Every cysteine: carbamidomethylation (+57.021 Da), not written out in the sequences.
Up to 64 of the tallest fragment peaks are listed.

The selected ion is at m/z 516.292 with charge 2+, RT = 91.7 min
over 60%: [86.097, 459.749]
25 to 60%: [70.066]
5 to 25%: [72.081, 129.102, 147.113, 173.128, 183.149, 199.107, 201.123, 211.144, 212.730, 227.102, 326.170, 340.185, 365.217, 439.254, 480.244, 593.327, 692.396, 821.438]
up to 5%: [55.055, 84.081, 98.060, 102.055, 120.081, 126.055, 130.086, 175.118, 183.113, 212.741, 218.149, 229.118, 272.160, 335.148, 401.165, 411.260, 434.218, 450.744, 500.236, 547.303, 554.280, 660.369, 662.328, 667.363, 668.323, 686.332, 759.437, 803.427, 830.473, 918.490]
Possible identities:
1. LPEVLDFAK (firm)
Modifications: none
Explained intensity: 90%
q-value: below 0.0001
Taxon: Cryptococcus neoformans
Observed mass: 1030.569 Da
Explained peaks:
* 70.066 = imm(P)
* 72.081 = imm(V)
* 84.081 = imm(K-NH3)
* 86.097 = imm(L/I)
* 102.055 = imm(E)
* 120.081 = imm(F)
* 129.102 = y1-H2O
* 130.086 = y1-NH3
* 147.113 = y1
* 183.149 = a2
* 199.107 = int(PE-CO)
* 201.123 = y2-NH3
* 211.144 = b2
* 218.149 = y2
* 227.102 = int(PE)
* 229.118 = int(EV)
* 326.170 = int(PEV)
* 340.185 = b3
* 365.217 = y3
* 411.260 = a4
* 439.254 = b4
* 450.744 = y8-H2O++
* 459.749 = y8++
* 480.244 = y4
* 554.280 = int(PEVLD)
* 593.327 = y5
* 667.363 = b6
* 692.396 = y6
* 803.427 = y7-H2O
* 821.438 = y7
* 918.490 = y8
Likely co-fragmented peptide: VPTSDVSVVDLVCR, 3+, precursor 515.94. Ions: y1 175.118, y2 335.148, y3 434.218, b5 500.236, y4 547.303, y5 662.328, b7 686.332

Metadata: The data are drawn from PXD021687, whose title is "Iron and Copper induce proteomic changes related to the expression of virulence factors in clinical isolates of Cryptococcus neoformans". The sample was obtained from Cryptococcus neoformans VNI. Experimental condition: strain: clinical isolate 2807 (VNI); material: cytoplasmic protein extract of yeast cells; medium: minimal medium. Protein digestion was performed with trypsin. The instrument used was Q Exactive HF.